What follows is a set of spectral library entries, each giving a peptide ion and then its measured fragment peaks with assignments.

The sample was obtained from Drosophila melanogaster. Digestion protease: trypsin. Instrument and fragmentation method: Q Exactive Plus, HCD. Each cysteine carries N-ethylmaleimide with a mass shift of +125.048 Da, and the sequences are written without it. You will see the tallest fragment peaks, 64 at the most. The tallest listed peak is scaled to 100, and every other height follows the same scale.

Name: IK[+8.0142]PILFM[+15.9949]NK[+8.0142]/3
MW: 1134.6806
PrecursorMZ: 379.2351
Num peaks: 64
84.0816 3
86.0972 100 immonium L/I
90.0953 14
104.0535 5 immonium M
110.0718 7
115.0871 10
120.0813 23 immonium F
129.1026 4
136.0760 3
137.1167 28 y1-H2O
143.1182 25
147.1129 2
155.1272 4 y1
171.1131 10
175.1192 4
183.1495 15 internal PI-CO
185.1275 5
187.1444 5
211.1444 7 internal PI
214.0865 5
215.1394 8
216.6753 19
217.1373 3
227.6602 3
234.1329 2
234.1693 2 internal K[+8.0142]P
234.6337 8
250.2005 3 b2
250.7066 21
267.1343 4
269.1703 13 y2
273.2173 8
278.1959 5
282.1408 7 y4^2
284.1689 2
284.1960 4
293.1732 3
295.1118 3 internal FM[+15.9949]
301.2367 8
319.2588 6 a3
324.2277 3 internal PIL
338.6830 3 y5^2
346.2590 4
347.2538 6 b3
352.1736 4
352.2067 4 y3-CH4SO
370.7077 2
375.2487 28
416.2058 16 y3
432.3437 2 a4
443.3119 5 b4-NH3
443.7515 4 y7^2
460.3381 7 b4
468.2607 8
479.8080 2 y8-CH4SO^2
486.2704 13
488.3339 4
499.2762 15 y4-CH4SO
511.8062 8 y8^2
563.2745 35 y4
585.3391 18
612.3600 3 y5-CH4SO
676.3586 8 y5
886.5001 2 y7
Estimated confidence: 99%